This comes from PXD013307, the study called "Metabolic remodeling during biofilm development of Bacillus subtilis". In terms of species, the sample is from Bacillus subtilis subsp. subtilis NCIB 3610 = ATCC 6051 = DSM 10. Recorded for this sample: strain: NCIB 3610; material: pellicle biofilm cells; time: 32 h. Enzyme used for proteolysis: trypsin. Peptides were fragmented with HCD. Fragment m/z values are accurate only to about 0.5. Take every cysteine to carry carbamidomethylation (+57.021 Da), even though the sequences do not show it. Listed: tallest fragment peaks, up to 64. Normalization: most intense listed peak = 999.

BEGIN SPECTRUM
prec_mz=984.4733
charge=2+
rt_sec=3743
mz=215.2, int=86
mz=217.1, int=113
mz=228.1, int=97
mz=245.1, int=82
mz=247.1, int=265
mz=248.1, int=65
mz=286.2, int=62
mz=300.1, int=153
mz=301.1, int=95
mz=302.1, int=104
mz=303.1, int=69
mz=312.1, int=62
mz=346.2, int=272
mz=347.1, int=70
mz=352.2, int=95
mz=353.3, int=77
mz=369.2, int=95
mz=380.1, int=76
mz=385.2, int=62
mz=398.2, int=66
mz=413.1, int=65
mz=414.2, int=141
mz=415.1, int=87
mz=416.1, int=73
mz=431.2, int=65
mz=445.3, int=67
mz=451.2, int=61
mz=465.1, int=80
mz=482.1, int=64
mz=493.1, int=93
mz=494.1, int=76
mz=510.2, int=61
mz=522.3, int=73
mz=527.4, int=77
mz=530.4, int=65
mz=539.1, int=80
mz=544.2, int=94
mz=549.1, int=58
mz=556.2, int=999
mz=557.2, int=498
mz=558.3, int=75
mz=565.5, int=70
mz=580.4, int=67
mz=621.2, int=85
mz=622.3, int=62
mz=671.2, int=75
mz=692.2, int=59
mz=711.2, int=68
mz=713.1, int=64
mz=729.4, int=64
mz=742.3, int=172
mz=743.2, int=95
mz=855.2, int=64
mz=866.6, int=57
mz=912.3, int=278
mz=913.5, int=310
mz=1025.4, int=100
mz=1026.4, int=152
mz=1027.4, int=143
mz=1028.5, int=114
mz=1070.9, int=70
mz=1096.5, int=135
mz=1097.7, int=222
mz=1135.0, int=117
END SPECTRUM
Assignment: MDVFSEYLAGIADPFHR
Confidence in the match: confident, 99%
Other candidates: nothing close
Mods: none; Molecular formula: C90H130N22O26S; Theoretical neutral mass: 1966.9247 Da; Intensity explained: 34%; Cleavages seen: 9 of 16; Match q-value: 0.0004; From protein: Intracellular iron chaperone frataxin (fra, Q797E6); Position in protein: 1-17
Explained peaks: 312.1 y2, 556.2 y4, 671.2 y5, 742.3 y6, 912.3 y8, 1096.5 y10, 247.1 b2, 346.2 b3, 493.1 b4, 539.1 y4-NH3, 465.1 a4, 743.2 y6 13C